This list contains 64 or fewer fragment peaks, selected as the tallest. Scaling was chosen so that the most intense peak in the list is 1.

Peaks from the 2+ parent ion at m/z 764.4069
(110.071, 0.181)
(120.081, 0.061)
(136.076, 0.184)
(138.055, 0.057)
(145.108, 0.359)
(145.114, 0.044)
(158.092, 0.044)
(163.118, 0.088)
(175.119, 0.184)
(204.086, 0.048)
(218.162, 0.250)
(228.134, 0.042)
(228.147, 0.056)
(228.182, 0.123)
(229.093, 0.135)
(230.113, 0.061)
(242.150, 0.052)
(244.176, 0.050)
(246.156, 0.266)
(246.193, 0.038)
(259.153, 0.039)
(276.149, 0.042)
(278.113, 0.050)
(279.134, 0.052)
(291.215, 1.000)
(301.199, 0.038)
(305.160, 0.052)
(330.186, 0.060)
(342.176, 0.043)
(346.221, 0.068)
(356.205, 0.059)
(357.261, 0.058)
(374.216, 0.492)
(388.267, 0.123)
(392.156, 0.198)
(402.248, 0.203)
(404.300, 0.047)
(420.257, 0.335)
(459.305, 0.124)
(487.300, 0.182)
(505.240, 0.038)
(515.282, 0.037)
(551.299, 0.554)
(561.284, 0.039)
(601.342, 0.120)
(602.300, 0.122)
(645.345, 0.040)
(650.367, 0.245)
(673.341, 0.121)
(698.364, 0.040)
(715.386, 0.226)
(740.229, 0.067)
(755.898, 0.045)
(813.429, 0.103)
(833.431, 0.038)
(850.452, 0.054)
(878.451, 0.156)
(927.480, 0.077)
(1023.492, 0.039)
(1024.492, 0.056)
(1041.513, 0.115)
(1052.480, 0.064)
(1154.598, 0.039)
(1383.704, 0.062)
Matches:
1. (itraq4)-TQINNYVMEK(itraq4) (99%)
PTMs: an iTRAQ 4-plex tag on the N-terminus and an iTRAQ 4-plex tag on K10; Error: -0.9 ppm; Matched intensity: 73%; Cleavages seen: 9 of 9; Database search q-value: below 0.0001; Protein match: Serine (or cysteine) peptidase inhibitor, clade A, member 1F (Serpina1f, G3X9Z5); Location: 173-182; Species: Mus musculus; Precursor neutral mass: 1526.799 Da; Order not fixed by the main ion series: none
Ions assigned:
136.08  imm. Y
145.11  whole tag
218.16  a1
228.13  int. IN
229.09  int. NN
242.15  int. QI
246.16  b1
278.11  int. NY
291.22  y1
342.18  int. INN
346.22  a2
356.21  b2-H2O
374.22  b2
392.16  int. NNY
402.25  y2-H2O
420.26  y2
459.31  a3
487.30  b3
505.24  int. INNY
551.30  y3
601.34  b4
650.37  y4
698.36  b5-NH3
715.39  b5
755.90  prec-NH3^2
813.43  y5
850.45  a6
878.45  b6
927.48  y6
1024.49  y7-NH3
1041.51  y7
1154.60  y8

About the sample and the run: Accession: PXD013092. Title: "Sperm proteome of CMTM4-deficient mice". The sample analysed here came from Mus musculus. Peptides were generated by digestion with trypsin. Acquisition was done on Q Exactive.